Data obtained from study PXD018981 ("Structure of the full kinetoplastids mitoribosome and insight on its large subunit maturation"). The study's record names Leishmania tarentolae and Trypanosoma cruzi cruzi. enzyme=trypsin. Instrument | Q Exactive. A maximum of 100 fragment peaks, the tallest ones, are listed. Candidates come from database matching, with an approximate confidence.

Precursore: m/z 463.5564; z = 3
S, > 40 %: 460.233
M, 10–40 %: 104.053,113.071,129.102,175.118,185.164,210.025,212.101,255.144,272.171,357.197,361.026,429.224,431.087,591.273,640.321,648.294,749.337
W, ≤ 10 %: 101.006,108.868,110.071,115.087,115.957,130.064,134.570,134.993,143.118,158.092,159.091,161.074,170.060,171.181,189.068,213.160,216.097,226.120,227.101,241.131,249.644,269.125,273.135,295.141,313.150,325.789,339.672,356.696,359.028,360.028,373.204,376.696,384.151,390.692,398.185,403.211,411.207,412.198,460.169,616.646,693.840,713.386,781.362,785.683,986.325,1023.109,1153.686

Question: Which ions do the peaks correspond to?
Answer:
ion	m/z
y1+ +R	175.118
y2+ +P	272.171
y3+ +M	403.211
y4+ +G	460.233
y5+ +M	591.273
y6+ +G	648.294
y7+ +T	749.337
b3+ +KNW	429.224
b5+ +PN	640.321
y1-NH3+	158.092
y2-NH3+	255.144
b2-NH3+	226.120
b2-H2O++	113.071
b3-NH3+	412.198
b7-NH3+	781.362
b7-H2O++	390.692
GM-CO internal	161.074
GM internal	189.068
PN internal	212.101
NT internal	216.097
PNT-H2O internal	295.141
PNT internal	313.150
M immonium	104.053
W immonium	159.091

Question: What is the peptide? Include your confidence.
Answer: KNWPNTGMGMPR
ID confidence: firm, 99%

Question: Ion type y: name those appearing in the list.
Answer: y1, y2, y3, y4, y5, y6 and y7.